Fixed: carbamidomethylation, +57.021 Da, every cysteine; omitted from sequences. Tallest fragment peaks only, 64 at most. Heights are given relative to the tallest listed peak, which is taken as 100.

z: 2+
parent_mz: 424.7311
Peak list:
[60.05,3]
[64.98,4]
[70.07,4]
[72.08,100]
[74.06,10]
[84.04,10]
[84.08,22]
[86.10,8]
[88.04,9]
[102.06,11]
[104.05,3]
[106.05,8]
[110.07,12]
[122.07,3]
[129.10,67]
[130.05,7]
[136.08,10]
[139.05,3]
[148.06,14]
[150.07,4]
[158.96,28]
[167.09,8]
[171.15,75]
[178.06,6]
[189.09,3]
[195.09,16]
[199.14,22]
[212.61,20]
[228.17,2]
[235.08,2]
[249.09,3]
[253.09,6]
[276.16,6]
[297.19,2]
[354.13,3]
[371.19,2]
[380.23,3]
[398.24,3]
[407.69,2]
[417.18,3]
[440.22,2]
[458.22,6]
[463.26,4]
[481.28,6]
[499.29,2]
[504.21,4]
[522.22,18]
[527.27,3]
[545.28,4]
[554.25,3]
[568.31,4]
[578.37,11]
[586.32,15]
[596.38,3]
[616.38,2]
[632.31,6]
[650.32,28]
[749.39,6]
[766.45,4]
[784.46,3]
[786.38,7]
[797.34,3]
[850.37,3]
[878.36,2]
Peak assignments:
mz,ion
72.08,immonium V
171.15,a2+
650.32,y6+
84.08,immonium K-NH3
199.14,b2+
522.22,y5+
586.32,y6-CH4SO+
578.37,b6-H2O+
74.06,immonium T
88.04,y1-H2O+
106.05,y1+
632.31,y6-H2O+
458.22,y5-CH4SO+
749.39,y7+
253.09,y2+
504.21,y5-H2O+
70.07,immonium P
417.18,internal-PATM[+15.9949]
60.05,immonium S
189.09,y2-CH4SO+
354.13,y3+
104.05,immonium M
398.24,internal-KPAT
596.38,b6+
249.09,internal-TM[+15.9949]
235.08,y2-H2O+
228.17,internal-VK
297.19,internal-KPA
Top hit: VVKPATM[+15.9949]S [0.99]
Molecular formula: C36H65N9O12S
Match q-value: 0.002
Taxon: Staphylococcus aureus
Termini: one end was not made by the enzyme

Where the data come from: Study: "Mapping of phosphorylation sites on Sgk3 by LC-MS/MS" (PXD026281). The sample was obtained from Homo sapiens. Recorded for this sample: strain: Sf9 insect cells (expression host); material: purified recombinant Sgk3 protein; extract: GluC digest. Proteolysis: Glu-C. Run on Q Exactive. The software merged each recognised isotope cluster into one peak at charge 1.